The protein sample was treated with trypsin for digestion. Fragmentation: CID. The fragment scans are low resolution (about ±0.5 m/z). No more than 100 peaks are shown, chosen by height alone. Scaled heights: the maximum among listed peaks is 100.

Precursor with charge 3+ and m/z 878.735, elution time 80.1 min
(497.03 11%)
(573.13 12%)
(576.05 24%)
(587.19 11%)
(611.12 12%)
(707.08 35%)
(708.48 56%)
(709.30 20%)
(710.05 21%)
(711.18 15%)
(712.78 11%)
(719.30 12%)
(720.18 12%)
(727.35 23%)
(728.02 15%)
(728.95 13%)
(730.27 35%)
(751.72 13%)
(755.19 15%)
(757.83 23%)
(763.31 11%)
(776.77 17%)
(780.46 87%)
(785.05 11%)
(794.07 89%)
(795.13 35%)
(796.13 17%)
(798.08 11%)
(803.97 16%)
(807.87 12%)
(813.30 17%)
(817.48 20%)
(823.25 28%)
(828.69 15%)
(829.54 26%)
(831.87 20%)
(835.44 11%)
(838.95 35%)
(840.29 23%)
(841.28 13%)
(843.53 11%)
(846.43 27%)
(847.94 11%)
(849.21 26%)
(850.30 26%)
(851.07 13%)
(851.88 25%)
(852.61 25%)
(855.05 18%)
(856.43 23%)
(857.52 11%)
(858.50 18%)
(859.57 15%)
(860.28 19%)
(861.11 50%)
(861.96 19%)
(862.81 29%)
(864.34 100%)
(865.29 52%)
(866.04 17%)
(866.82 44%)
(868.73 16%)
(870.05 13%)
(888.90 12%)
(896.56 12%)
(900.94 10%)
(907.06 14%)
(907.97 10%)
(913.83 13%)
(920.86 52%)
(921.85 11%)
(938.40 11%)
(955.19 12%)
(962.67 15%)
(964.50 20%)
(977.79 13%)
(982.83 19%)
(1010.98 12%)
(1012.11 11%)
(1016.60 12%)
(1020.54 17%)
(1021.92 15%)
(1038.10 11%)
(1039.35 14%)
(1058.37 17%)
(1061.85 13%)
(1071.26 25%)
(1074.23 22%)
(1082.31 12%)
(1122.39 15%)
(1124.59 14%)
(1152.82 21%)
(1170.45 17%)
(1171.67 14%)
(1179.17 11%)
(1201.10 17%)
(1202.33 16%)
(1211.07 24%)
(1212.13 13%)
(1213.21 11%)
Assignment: VNPWNVEATAEAMNEAISMNDAEK, fairly confident, 90%
Matched intensity: 23%
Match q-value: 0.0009
Neutral mass: 2633.183 Da
Order not fixed by the main ion series: V1-N2, P3-W4, E7-A8, T9-A10, E11-E15, N20-K24
Matched peaks:
| m/z | ion |
|---|---|
| 497.03 | b4+ |
| 576.05 | y5+ |
| 611.12 | b5+ |
| 707.08 | y6+ |
| 710.05 | b6+ |
| 776.77 | y14++ |
| 794.07 | y7+ |
| 795.13 | y7+ isotope |
| 828.69 | b15++ |
| 862.81 | y16++ |
| 864.34 | b16++ |
| 920.86 | b17++ |
| 962.67 | y18++ |
| 1082.31 | b10+ |
| 1211.07 | y22++ |